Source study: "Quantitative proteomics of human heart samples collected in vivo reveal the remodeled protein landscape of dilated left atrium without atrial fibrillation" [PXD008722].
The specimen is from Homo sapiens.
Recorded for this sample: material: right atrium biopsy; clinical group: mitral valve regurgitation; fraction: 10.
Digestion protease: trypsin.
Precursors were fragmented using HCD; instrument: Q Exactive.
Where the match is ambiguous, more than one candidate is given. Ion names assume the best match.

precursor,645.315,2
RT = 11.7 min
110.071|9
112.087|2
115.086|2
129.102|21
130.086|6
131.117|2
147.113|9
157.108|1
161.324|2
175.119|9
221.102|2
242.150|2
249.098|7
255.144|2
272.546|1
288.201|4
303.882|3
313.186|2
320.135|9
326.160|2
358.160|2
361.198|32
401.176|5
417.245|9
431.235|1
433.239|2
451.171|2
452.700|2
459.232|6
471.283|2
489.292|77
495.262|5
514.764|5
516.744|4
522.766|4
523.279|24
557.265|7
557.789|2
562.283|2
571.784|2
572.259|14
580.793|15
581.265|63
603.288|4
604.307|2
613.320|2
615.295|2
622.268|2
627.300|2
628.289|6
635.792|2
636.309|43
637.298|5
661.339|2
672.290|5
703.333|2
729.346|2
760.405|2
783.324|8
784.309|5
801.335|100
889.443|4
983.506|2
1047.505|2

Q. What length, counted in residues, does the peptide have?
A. 10 residues long.

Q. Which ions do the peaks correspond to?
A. 147.113 (y1+ +K) | 489.292 (y3+ +WR) | 661.339 (y5+ +GD) | 760.405 (y6+ +V) | 889.443 (y7+ +E) | 523.279 (y8++ +R) | 580.793 (y9++ +N[Deamidated]) | 401.176 (b3+ +EN[Deamidated]R) | 801.335 (b7+) | 572.259 (b9++ +WR) | 129.102 (y1-H2O+) | 130.086 (y1-NH3+) | 471.283 (y3-H2O+) | 514.764 (y8-NH3++) | 571.784 (y9-H2O++) | 783.324 (b7-H2O+) | 784.309 (b7-NH3+) | 636.309 (precursor-H2O++) | 112.087 (imm R-NH3)

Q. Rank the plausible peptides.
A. EN[Deamidated]REVGDWRK, probability 99%

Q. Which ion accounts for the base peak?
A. The m/z 801.335 peak is b7+, meaning the first 7 residues (ENREVGD), charge 1+.

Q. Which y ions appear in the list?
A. y1, y3, y5, y6, y7, y8 and y9.

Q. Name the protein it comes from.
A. Troponin I, cardiac muscle (TNNI3, P19429), residues 184 to 193.